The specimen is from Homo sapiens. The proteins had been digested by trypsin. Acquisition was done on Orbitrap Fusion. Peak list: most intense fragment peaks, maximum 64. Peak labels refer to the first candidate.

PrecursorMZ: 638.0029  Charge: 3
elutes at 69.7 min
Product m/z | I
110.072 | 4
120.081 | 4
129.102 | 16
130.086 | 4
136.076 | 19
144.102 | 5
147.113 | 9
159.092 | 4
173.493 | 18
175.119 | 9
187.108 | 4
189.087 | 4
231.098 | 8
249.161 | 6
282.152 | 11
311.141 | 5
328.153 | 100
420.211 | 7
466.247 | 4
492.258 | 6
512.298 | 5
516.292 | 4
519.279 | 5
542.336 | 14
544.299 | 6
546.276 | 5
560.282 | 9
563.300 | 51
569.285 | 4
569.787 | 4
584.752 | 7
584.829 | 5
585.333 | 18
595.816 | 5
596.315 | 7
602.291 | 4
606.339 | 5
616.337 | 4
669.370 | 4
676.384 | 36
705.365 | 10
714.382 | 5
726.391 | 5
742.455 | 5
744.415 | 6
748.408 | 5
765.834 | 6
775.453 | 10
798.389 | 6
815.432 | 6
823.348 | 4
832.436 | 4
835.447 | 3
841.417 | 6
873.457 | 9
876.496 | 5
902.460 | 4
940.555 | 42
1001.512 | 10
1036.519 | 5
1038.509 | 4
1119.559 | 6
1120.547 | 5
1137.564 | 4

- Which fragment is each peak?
  y1 at 175.119, y3 at 466.247, y4 at 563.300, y4^2 at 282.152, y5 at 676.384, y6 at 775.453, y7 at 876.496, b7 at 748.408, b8 at 835.447, b10 at 1036.519, b11 at 1137.564, b11^2 at 569.285, y4-NH3 at 546.276, b11-H2O at 1119.559, b11-NH3 at 1120.547, b11-H2O^2 at 560.282, immonium F at 120.081, immonium Y at 136.076, b11^2+i at 569.787

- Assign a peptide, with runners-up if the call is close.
  KVFTNSASSNTVLPYQR (prob. 0.99)

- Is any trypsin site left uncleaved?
  Uncut after K1; total 1.

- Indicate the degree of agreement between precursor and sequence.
  Error +1.0 ppm vs. calculated m/z 638.0023.

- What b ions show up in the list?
  b7, b8, b10 and b11.